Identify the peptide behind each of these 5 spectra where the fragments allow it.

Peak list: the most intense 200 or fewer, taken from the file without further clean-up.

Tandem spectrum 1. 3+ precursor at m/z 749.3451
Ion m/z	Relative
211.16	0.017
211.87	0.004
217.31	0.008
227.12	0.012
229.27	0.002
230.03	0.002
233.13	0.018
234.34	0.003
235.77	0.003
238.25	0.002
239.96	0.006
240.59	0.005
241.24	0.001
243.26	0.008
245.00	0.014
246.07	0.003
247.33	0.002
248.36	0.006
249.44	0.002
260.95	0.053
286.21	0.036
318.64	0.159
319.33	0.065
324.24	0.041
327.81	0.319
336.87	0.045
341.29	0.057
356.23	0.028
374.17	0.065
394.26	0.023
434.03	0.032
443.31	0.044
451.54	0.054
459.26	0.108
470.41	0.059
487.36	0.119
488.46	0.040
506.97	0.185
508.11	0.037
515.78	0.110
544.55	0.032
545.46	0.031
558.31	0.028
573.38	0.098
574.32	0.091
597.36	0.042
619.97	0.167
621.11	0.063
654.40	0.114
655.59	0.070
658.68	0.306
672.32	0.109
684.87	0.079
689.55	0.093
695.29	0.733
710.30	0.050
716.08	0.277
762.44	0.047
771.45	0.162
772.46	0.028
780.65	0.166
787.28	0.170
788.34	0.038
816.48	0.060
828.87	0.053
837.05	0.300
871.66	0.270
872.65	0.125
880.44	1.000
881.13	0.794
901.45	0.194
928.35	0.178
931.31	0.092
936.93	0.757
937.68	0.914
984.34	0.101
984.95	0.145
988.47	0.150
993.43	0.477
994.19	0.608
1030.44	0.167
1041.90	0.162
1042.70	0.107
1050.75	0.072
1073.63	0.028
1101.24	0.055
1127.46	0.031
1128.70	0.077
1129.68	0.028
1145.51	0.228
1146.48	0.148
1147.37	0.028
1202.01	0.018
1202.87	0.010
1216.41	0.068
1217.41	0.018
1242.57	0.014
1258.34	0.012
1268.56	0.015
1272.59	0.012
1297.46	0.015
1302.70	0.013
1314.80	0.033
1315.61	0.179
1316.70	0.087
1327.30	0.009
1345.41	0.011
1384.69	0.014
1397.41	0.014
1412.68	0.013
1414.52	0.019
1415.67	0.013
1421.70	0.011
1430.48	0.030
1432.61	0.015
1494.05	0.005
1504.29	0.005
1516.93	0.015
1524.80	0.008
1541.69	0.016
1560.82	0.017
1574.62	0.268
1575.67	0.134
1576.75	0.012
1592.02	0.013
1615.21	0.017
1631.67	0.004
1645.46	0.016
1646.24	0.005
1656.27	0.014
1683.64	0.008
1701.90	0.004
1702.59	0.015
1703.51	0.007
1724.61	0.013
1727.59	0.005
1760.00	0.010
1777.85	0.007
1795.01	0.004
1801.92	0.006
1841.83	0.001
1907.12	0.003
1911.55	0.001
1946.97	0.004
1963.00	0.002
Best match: unknown

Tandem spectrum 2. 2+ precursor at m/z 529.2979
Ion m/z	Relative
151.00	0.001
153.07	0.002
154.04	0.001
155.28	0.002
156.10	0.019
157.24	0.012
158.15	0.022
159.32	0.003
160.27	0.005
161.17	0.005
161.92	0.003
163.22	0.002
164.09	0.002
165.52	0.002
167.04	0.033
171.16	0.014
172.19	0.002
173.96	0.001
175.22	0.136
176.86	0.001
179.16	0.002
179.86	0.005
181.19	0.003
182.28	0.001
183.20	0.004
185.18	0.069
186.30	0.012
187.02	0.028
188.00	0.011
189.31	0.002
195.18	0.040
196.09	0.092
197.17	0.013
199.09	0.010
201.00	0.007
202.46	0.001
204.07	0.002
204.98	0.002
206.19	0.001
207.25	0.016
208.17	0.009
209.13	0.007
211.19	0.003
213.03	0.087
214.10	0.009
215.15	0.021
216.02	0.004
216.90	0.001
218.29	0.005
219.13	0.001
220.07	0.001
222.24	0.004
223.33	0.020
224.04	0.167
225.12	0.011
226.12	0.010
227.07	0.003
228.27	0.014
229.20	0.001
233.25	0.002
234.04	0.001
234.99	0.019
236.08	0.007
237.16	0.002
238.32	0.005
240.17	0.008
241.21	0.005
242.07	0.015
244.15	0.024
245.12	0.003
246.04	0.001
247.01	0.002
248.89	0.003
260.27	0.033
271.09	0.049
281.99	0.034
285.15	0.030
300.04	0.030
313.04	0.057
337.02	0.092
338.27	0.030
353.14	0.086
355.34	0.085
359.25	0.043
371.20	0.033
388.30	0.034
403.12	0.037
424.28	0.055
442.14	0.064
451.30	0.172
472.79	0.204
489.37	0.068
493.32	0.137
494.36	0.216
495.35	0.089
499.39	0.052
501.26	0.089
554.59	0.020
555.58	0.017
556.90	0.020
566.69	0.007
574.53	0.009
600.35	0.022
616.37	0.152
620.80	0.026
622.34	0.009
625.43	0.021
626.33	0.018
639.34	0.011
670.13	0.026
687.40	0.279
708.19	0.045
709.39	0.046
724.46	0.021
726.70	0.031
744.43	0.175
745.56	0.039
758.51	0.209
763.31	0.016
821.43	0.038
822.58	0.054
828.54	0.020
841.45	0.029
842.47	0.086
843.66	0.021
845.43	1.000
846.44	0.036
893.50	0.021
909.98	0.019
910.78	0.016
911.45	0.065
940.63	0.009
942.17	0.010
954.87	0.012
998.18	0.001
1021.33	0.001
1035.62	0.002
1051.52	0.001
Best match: (ac)-AVSAADLQLK, low, 40% or (ac)-AVSAADIQLK, low, 40%
Fragment annotation under the best match:
ion	m/z
a2	185.18
b2-H2O	195.18
b2-NH3	196.09
b2	213.03
y2	260.27
b3	300.04
b4-H2O	353.14
y3	388.30
b5-H2O	424.28
b5	442.14
y9^2	472.79
y4	501.26
y5	616.37
y6	687.40
y7	758.51
y8	845.43
y8 iso1	846.44
b9-H2O	893.50
b9	911.45

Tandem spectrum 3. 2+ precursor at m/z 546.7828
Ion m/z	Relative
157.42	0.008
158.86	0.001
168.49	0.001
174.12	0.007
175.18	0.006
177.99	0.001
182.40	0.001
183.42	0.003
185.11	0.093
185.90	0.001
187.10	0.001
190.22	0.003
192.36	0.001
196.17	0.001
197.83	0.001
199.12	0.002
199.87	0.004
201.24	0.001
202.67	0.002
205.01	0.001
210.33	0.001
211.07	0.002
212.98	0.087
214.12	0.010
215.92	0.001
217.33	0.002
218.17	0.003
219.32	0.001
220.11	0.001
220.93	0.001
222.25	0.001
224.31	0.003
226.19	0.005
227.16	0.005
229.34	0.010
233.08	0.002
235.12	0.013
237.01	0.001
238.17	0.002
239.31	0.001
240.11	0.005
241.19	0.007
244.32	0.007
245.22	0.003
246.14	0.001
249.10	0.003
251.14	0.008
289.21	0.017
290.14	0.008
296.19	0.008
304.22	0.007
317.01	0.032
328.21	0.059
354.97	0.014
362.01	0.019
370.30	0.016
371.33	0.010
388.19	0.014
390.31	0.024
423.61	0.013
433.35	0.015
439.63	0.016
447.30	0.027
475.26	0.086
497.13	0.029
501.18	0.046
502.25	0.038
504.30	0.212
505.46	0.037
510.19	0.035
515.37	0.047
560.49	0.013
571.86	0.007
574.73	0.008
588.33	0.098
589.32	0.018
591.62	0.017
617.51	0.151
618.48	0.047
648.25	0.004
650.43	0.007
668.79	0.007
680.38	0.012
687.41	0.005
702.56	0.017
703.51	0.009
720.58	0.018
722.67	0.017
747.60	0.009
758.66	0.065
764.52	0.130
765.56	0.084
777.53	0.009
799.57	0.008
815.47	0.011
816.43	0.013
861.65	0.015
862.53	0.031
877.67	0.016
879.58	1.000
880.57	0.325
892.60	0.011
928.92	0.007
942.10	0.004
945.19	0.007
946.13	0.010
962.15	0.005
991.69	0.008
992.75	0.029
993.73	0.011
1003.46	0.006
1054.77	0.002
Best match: VIDFIN(deam)NEK, low, 60% or VIDFINN(deam)EK, very low, 25% or VIDFINNEK isolated at M+1, very low, 5%
Species: Bacillus subtilis
Fragment annotation under the best match:
ion	m/z
a2	185.11
b2	212.98
b3	328.21
y3	390.31
a4	447.30
b4	475.26
b5	588.33
b5 iso1	589.32
y7-H2O	862.53

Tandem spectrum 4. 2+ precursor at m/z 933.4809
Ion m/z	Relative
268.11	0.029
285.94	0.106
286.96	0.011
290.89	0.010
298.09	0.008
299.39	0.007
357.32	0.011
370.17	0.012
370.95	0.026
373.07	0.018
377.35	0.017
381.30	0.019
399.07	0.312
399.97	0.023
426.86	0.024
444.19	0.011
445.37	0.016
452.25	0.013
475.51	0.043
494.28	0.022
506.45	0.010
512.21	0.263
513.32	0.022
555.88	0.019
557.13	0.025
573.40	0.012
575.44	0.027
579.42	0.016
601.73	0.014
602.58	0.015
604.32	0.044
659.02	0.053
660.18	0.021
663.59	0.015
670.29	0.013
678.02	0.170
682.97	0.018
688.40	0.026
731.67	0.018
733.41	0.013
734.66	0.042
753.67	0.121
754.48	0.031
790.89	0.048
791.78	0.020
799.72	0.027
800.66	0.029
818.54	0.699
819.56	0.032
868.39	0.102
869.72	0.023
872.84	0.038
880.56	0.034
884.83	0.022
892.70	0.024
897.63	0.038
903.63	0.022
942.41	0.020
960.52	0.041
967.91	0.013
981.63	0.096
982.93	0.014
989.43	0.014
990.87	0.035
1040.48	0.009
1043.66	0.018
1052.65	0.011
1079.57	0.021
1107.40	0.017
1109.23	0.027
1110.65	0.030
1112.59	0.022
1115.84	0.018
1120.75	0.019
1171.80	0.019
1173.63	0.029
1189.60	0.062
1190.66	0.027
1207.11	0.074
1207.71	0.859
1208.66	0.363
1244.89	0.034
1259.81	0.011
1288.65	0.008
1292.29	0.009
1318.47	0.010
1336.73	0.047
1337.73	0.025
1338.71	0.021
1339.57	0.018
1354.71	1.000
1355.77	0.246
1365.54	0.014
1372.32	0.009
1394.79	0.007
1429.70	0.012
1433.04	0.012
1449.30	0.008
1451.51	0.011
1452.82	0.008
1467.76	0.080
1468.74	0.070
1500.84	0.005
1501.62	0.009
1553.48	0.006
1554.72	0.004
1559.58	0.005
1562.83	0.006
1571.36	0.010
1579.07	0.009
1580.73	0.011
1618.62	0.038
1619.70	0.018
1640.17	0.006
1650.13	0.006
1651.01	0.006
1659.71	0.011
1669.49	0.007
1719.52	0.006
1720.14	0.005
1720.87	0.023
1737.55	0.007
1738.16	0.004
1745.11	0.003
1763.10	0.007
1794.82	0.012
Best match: (fo)-EQLIFPEIDYDKVTK, fairly high, 90%
Monoisotopic mass: 1864.9458 Da
Bond coverage: 10 of 14
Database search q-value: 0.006
Species: Bacillus subtilis
Order not shown by the fragments: E1-Q2, Y10-D11, K12-V13, T14-K15
Fragment annotation:
ion	m/z
b2-H2O	268.11
b2	285.94
b3	399.07
b3 iso1	399.97
y4	475.51
b4-H2O	494.28
b4	512.21
b4 iso1	513.32
y10^2	604.32
y11^2	678.02
y6	753.67
y6 iso1	754.48
y13^2	790.89
y7	868.39
y8	981.63
y9	1110.65
y10-H2O	1189.60
y10	1207.71
y10 iso1	1208.66
y11-H2O	1336.73
y11	1354.71
y11 iso1	1355.77
y12	1467.76
y12 iso1	1468.74
b13	1618.62
b13 iso1	1619.70

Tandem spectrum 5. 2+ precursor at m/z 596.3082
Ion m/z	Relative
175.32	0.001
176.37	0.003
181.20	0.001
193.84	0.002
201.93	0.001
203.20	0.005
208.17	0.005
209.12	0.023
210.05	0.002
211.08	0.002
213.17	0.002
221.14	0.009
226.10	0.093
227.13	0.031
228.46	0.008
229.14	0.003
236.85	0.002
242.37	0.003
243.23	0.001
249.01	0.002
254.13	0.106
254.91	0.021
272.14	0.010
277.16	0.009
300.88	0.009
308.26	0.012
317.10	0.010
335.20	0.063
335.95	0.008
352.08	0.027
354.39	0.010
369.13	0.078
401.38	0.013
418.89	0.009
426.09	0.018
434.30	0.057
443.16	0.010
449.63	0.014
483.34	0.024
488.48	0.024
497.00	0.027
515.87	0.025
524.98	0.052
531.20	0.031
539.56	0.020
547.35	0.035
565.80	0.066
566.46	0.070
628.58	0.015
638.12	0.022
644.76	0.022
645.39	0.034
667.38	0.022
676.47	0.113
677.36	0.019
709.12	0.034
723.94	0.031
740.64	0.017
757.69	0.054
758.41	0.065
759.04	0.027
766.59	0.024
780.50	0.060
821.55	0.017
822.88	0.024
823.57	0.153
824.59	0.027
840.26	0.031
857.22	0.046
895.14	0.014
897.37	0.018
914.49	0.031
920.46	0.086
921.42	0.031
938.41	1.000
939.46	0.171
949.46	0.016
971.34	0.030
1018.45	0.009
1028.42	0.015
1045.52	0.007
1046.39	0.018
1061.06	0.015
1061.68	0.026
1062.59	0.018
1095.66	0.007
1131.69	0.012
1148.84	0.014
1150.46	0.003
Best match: (+26)-NIDFEIVGMK, low, 55%
Fragment annotation:
ion	m/z
a2	226.10
b2	254.13
y3	335.20
b3-NH3	352.08
b3	369.13
y4	434.30
y5	547.35
b5	645.39
y6	676.47
y6 iso1	677.36
b6	758.41
y7	823.57
y7 iso1	824.59
b8	914.49
y8-H2O	920.46
y8	938.41
y8 iso1	939.46

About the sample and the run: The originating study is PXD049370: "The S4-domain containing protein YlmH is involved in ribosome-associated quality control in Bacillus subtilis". The sample originates from Bacillus subtilis subsp. subtilis str. 168. Digestion of the proteins employed trypsin. The measurements were made on Q Exactive Plus. Fragment tolerance: 0.5 m/z.